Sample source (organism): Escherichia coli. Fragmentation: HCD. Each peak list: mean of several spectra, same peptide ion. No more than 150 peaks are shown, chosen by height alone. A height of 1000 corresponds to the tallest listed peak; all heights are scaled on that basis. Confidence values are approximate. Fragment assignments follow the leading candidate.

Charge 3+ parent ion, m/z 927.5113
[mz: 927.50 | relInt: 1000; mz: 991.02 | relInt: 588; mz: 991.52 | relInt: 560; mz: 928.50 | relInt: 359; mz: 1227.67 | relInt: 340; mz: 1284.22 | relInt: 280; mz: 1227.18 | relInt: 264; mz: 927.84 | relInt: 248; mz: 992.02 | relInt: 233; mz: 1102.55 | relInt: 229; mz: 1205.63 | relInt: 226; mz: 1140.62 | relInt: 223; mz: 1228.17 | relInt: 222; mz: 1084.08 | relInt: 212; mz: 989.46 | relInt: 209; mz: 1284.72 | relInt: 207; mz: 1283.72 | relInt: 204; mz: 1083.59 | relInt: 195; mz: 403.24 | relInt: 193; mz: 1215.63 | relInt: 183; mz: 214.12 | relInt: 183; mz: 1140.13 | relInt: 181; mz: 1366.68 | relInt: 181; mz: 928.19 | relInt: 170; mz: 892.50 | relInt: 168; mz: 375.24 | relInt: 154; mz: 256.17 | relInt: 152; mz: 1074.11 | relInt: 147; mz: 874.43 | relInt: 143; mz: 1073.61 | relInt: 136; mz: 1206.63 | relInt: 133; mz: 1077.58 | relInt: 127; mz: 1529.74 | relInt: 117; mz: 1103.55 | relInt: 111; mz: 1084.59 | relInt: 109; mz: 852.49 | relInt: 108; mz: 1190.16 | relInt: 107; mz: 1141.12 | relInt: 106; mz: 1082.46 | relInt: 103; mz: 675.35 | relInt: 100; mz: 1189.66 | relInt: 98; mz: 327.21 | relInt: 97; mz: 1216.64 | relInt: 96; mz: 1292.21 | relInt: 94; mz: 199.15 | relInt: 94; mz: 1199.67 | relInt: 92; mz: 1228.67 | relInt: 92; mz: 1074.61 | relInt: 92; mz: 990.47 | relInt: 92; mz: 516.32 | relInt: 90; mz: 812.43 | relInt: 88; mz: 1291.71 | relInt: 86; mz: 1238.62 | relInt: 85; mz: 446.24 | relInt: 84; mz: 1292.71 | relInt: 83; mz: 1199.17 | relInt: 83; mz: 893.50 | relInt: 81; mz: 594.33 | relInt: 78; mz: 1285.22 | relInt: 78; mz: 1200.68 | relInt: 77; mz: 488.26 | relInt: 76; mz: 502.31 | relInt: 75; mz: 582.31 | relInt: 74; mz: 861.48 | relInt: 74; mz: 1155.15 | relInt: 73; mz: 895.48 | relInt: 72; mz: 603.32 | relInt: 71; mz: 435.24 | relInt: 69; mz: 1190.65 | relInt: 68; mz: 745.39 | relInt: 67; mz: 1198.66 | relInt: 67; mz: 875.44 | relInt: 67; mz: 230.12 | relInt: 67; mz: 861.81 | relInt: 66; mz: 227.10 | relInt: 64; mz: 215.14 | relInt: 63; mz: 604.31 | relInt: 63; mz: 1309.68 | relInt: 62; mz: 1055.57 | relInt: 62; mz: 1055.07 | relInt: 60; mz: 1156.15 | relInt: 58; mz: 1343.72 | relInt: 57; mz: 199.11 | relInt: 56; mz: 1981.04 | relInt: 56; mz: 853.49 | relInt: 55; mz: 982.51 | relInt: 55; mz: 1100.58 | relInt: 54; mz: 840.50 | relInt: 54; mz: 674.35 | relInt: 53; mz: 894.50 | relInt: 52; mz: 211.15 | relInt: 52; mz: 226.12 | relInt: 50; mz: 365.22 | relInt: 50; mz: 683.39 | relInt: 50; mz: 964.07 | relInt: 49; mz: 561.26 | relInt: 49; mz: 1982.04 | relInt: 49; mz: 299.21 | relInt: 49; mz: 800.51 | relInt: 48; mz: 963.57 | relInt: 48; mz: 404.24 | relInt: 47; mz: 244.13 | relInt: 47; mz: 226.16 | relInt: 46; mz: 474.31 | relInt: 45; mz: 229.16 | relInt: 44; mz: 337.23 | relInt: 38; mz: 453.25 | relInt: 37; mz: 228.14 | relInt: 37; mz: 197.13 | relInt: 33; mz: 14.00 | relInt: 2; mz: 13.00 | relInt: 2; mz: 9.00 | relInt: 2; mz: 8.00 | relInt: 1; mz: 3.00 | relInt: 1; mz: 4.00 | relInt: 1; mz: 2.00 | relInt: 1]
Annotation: 446.24 = y_4, 561.26 = y_5 +D, 674.35 = y_6 +I, 745.39 = y_7 +A, 874.43 = y_8 +E, 989.46 = y_9 +D, 1102.55 = y_10 +I, 1215.63 = y_11 +L, 1343.72 = y_12 +K, 1981.04 = y_18, 991.02 = y_18²⁺, 1055.07 = y_19²⁺ +K, 1083.59 = y_20²⁺ +G, 1140.13 = y_21²⁺ +L, 1189.66 = y_22²⁺ +V, 1291.71 = y_24²⁺ +GF, 861.48 = y_24³⁺, 894.50 = y_25³⁺ +V, 199.15 = b_2 +VV, 256.17 = b_3 +G, 403.24 = b_4 +F, 502.31 = b_5 +V, 800.51 = b_8 +LGK, 982.51 = y_18-NH3²⁺, 375.24 = a_4, 474.31 = a_5, 197.13 = int(PV), 226.16 = int(KP), 299.21 = int(LGK), 404.24 = b_4+i, 861.81 = y_24³⁺+i, 875.44 = y_8+i, 990.47 = y_9+i, 991.52 = y_18²⁺+i, 992.02 = y_18²⁺+2i, 1055.57 = y_19²⁺+i, 1084.08 = y_20²⁺+i, 1084.59 = y_20²⁺+2i, 1103.55 = y_10+i, 1140.62 = y_21²⁺+i, 1141.12 = y_21²⁺+2i, 1190.16 = y_22²⁺+i, 1190.65 = y_22²⁺+2i, 1216.64 = y_11+i, 1292.21 = y_24²⁺+i, 1292.71 = y_24²⁺+2i, 1982.04 = y_18+i
Possible sequences:
#1 VVGFVLGKPPVSEQKLIDEAIDEAAR - confident, 99%
Modified residues: none; Monoisotopic mass: 2779.5120 Da; Explained intensity: 43%; Cleavages seen: 17 of 25; Protein match: Peptidyl-tRNA hydrolase (pth, P0A7D1)